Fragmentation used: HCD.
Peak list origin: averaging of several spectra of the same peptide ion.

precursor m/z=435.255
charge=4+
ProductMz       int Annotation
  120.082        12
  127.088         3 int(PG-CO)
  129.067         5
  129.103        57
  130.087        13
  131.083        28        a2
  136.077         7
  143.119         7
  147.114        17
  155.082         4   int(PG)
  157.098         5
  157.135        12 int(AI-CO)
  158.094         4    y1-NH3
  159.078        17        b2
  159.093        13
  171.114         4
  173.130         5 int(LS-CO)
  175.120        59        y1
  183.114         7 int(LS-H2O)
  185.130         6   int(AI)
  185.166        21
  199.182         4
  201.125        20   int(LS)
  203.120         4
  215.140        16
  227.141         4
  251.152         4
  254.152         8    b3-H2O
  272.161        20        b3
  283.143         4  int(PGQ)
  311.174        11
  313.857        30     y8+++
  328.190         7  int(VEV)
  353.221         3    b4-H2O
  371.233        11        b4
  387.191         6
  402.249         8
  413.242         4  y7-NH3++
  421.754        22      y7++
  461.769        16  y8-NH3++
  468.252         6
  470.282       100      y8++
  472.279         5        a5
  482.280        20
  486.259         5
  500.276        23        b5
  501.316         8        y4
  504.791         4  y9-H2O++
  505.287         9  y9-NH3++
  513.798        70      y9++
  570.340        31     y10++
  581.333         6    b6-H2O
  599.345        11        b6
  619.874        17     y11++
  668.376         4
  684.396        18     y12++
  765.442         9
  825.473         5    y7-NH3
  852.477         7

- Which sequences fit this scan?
  SAIVEVLSPGQRPTKR
Estimated probability: 99%

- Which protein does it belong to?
  Galactarate dehydratase (L-threo-forming) (garD, P39829), residues 393 to 408.

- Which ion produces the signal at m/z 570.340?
  m/z: 570.340 | Ion: y10++ | Description: the last 10 residues (LSPGQRPTKR), charge 2+